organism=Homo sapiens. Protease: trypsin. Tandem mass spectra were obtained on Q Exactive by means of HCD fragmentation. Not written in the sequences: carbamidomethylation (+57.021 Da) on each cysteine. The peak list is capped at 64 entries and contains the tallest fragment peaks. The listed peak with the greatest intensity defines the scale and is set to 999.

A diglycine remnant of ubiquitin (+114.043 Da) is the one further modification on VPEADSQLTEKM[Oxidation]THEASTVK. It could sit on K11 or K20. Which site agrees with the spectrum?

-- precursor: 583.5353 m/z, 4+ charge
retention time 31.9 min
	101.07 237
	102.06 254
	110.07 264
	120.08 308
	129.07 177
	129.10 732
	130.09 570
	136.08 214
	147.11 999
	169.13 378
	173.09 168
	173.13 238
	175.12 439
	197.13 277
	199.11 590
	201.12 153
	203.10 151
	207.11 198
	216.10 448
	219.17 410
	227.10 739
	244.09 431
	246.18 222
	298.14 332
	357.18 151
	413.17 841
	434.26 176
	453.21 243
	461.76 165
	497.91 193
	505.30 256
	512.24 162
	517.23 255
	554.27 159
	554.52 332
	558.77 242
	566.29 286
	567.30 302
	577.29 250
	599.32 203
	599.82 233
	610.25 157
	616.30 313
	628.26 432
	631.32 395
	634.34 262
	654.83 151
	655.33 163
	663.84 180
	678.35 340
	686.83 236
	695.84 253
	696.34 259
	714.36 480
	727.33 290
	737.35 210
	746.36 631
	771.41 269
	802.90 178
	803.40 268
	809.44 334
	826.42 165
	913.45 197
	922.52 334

The modified residue is K11: VPEADSQLTEK[GG]M[Oxidation]THEASTVK. Checked against y(1) at 147.11, y(6) at 634.34 and y(7) at 771.41: K11 fits, no fit for K20.

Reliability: near certain, 99%
Assigned peaks:
147.11  y(1)
246.18  y(2)
434.26  y(4)
505.30  y(5)
634.34  y(6)
771.41  y(7)
631.32  y(10)++
695.84  y(11)++
746.36  y(12)++
497.91  y(12)+++
802.90  y(13)++
558.77  y(19)++++
197.13  b(2)
512.24  b(5)
727.33  b(7)
129.10  y(1)-H2O
130.09  y(1)-NH3
599.32  y(10)-CH4SO++
663.84  y(11)-CH4SO++
686.83  y(11)-H2O++
714.36  y(12)-CH4SO++
737.35  y(12)-H2O++
169.13  a(2)
298.14  int(PEA)
413.17  int(PEAD)
628.26  int(PEADSQ)
101.07  Q immonium
102.06  E immonium
110.07  H immonium
599.82  y(10)-CH4SO++ M+1
696.34  y(11)++ M+1
803.40  y(13)++ M+1